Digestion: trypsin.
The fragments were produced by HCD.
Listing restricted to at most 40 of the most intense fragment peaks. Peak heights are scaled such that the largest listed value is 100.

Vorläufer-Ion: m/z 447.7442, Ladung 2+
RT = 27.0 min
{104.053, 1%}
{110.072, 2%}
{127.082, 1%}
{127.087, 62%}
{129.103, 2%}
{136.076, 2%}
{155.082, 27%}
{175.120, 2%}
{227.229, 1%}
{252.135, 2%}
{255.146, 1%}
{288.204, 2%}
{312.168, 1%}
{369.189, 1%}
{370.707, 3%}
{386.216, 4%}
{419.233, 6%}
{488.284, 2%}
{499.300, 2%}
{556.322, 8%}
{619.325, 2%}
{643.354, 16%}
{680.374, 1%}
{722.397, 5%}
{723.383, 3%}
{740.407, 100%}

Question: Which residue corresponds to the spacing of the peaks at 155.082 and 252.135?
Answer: Delta = 97.053; match: proline (P) (residue mass 97.053).

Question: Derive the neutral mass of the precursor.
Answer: With 1.00728 as the proton mass, (m/z − 1.00728) × 2 = 893.474 Da.

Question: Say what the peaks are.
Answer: 127.087 = a_2, 155.082 = b_2, 175.120 = y_1, 252.135 = b_3, 255.146 = y_2-NH3, 312.168 = y_3-NH3, 369.189 = y_4-NH3, 370.707 = y_8++, 386.216 = y_4, 419.233 = y_9++, 499.300 = y_5, 556.322 = y_6, 643.354 = y_7, 722.397 = y_8-H2O, 723.383 = y_8-NH3, 740.407 = y_8

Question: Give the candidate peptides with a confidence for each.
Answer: GPPSGLGGPR (99%)

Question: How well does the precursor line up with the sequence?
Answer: Calc. m/z 447.7432, error +2.2 ppm.